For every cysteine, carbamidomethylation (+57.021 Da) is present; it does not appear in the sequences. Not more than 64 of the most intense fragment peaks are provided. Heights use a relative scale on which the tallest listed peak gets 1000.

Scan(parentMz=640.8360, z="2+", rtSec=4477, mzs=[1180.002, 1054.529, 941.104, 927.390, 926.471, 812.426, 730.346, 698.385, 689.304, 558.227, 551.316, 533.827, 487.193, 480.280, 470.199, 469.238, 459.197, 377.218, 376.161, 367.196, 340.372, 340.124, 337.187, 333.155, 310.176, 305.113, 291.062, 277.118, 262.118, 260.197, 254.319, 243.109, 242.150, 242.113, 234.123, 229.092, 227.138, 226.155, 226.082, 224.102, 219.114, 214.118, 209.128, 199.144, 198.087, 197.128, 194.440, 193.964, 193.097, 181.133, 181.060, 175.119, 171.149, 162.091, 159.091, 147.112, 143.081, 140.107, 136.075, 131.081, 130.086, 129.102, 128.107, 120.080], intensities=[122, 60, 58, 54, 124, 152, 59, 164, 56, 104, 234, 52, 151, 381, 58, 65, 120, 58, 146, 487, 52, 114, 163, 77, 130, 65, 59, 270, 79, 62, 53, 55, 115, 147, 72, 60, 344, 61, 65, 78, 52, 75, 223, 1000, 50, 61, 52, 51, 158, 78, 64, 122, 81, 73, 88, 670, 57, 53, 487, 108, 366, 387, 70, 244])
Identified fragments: y1 +K at 147.112, y2 +Y at 310.176, y3 +G at 367.196, y4 +L at 480.280, y5 +A at 551.316, y6 +F at 698.385, y7 +N at 812.426, y8 +N at 926.471, y9 +Q at 1054.529, b1 +[+26.0157]-L at 140.107, b2 +S at 227.138, b4 +QN at 469.238, b6 +NF at 730.346, y1-H2O at 129.102, y1-NH3 at 130.086, b2-H2O at 209.128, b3-H2O at 337.187, a2 at 199.144, FA internal at 219.114, NN internal at 229.092, NF-CO internal at 234.123, ALG internal at 242.150, QN internal at 243.109, NF internal at 262.118, NFA internal at 333.155, NNF internal at 376.161, F immonium at 120.080, Y immonium at 136.075
Candidate: [+26.0157]-LSQNNFALGYK
Chance of being right: 0.90
PTMs: an acetaldehyde adduct on the N-terminus
Precursor error: +1.1 ppm
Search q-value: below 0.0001
Protein: Non-selective voltage-gated ion channel VDAC3 (VDAC3, Q9Y277)
Species: Homo sapiens
Observed mass: 1279.657 Da

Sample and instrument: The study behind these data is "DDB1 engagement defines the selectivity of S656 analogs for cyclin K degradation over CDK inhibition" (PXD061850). Material from Homo sapiens was analysed. Recorded for this sample: strain: OCI-AML5; material: cells. The peptides come from proteins digested with trypsin. The instrument was Q Exactive HF, and the fragmentation method was HCD.